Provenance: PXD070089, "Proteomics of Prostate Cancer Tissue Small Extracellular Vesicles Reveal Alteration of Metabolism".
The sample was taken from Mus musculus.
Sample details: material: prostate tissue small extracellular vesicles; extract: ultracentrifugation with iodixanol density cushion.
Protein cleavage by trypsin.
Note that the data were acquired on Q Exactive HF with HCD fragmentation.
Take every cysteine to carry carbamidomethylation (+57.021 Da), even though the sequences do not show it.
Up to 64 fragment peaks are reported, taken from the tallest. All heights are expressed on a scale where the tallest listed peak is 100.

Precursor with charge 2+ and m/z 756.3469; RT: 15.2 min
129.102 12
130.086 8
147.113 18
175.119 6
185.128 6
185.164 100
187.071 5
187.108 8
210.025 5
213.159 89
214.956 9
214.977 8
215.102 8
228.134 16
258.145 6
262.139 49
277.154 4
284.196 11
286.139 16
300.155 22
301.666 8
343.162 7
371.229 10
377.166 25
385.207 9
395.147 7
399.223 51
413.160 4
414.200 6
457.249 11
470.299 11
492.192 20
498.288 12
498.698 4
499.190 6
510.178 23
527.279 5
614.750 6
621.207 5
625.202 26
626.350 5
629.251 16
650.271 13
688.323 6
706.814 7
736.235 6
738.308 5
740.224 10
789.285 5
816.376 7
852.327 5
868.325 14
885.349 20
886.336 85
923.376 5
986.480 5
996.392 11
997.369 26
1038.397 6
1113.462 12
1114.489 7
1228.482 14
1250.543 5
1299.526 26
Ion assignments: 147.11 = y1+ +K; 262.14 = y2+ +D; 377.17 = y3+ +N[+0.9840]; 492.19 = y4+ +D; 629.25 = y5+ +H; 789.29 = y6+ +C; 395.15 = y6++; 886.34 = y7+ +P; 1113.46 = y9+ +VQ; 1228.48 = y10+ +D; 614.75 = y10++; 1299.53 = y11+ +A; 650.27 = y11++; 706.81 = y12++ +L; 213.16 = b2+ +VL; 284.20 = b3+ +A; 399.22 = b4+ +D; 498.29 = b5+ +V; 626.35 = b6+ +Q; 1250.54 = b11+; 129.10 = y1-H2O+; 130.09 = y1-NH3+; 868.33 = y7-H2O+; 996.39 = y8-H2O+; 997.37 = y8-NH3+; 498.70 = y8-H2O++; 499.19 = y8-NH3++; 185.16 = a2+; 371.23 = a4+; 470.30 = a5+; 185.13 = int. LA; 187.07 = int. AD; 187.11 = int. DV-CO; 215.10 = int. DV; 228.13 = int. VQ; 286.14 = int. ADV; 300.16 = int. LAD; 343.16 = int. DVQ; 414.20 = int. ADVQ; 510.18 = int. PCHD; 625.20 = int. PCHDN[+0.9840]; 740.22 = int. PCHDN[+0.9840]D
Likeliest peptide: VLADVQPCHDN[+0.9840]DK
Match confidence: very high, 99%
Lower-ranked matches: nothing close
Formula: C62H98N18O24S
Mass error: +4.7 ppm
Bond coverage: 12 of 12
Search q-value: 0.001
Protein match: Mucin-2 (Fcgbpl1, E9PVG8)
Location: 2453-2465
Observed mass: 1510.679 Da
Order not fixed by the main ion series: none